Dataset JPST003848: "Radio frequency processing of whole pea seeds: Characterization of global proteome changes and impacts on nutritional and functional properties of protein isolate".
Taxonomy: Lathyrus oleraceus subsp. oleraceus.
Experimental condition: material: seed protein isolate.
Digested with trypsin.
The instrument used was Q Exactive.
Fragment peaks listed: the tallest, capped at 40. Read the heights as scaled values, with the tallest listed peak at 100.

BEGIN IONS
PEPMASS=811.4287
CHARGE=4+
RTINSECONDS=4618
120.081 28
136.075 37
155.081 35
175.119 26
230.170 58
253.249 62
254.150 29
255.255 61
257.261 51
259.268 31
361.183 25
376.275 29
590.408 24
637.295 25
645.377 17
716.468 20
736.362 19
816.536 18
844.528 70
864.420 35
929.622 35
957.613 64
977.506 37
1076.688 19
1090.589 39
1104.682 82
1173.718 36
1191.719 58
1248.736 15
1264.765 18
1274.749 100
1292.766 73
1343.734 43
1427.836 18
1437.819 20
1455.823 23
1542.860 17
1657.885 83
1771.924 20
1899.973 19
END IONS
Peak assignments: 175.119 = y1 +R; 361.183 = y3 +GE; 637.295 = y5 +FE; 736.362 = y6 +V; 864.420 = y7 +Q; 977.506 = y8 +I; 1090.589 = y9 +L; 1343.734 = y12 +PGV; 716.468 = b2 +[TMT6plex]-K[TMT6plex]E; 844.528 = b3 +Q; 957.613 = b4 +I; 1104.682 = b5 +F; 1191.719 = b6 +S; 1292.766 = b7 +T; 1455.823 = b8 +Y; 1542.860 = b9 +S; 1657.885 = b10 +D; 1771.924 = b11 +N; 1899.973 = b12 +Q; 1274.749 = b7-H2O; 1437.819 = b8-H2O; 816.536 = a3; 929.622 = a4; 1076.688 = a5; 1264.765 = a7; 1427.836 = a8; 155.081 = internal PG; 254.150 = internal PGV; 120.081 = immonium F; 136.075 = immonium Y; 230.170 = cleaved tag
Ranked matches:
1) [TMT6plex]-K[TMT6plex]EQIFSTYSDNQPGVLIQVFEGER | 0.90
Modified residues: a TMT 6/10/11-plex tag on the N-terminus and a TMT 6/10/11-plex tag on K1; Precursor mass error: -5.2 ppm; Explained intensity: 78%; Bond coverage: 18 of 23; Order not fixed by the main ion series: K1-E2, P13-V15, F20-E21, G22-E23